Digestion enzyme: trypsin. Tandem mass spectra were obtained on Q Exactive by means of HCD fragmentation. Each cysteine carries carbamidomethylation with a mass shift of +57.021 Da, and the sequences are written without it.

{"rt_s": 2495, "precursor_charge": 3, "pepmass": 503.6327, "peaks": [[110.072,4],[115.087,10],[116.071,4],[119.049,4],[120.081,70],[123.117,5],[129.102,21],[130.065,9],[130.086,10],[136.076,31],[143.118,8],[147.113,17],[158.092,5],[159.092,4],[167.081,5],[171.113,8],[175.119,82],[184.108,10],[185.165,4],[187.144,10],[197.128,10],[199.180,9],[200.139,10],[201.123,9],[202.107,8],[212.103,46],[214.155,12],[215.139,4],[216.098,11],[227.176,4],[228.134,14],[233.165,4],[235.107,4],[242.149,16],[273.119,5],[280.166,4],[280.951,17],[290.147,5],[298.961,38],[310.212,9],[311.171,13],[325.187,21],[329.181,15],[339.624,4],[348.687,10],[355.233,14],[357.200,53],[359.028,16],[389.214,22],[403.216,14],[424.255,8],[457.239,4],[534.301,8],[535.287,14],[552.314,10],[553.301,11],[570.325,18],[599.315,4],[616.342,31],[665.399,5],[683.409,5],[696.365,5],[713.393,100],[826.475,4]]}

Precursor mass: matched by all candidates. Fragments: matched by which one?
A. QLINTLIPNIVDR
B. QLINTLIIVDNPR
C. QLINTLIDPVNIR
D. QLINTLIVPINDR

A, which is QLINTLIPNIVDR.

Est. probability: 99%
Fragment assignments: y1-NH3 at 158.092, y1 at 175.119, internal PN-CO at 184.108, internal TL-CO at 187.144, internal TL-H2O at 197.128, internal LI-CO at 199.180, internal IN-CO at 200.139, internal PN at 212.103, a2 at 214.155, internal TL at 215.139, internal NT at 216.098, internal LI at 227.176, internal IN at 228.134, b2 at 242.149, y2-NH3 at 273.119, y2 at 290.147, internal INT-H2O at 311.171, internal IPN at 325.187, internal INT at 329.181, y6-NH3++ at 348.687, b3 at 355.233, y6++ at 357.200, y3 at 389.214, internal PNIV at 424.255, b5-H2O at 552.314, b5-NH3 at 553.301, b5 at 570.325, y5-NH3 at 599.315, y5 at 616.342, b6-H2O at 665.399, b6 at 683.409, y6-NH3 at 696.365, y6 at 713.393, y7 at 826.475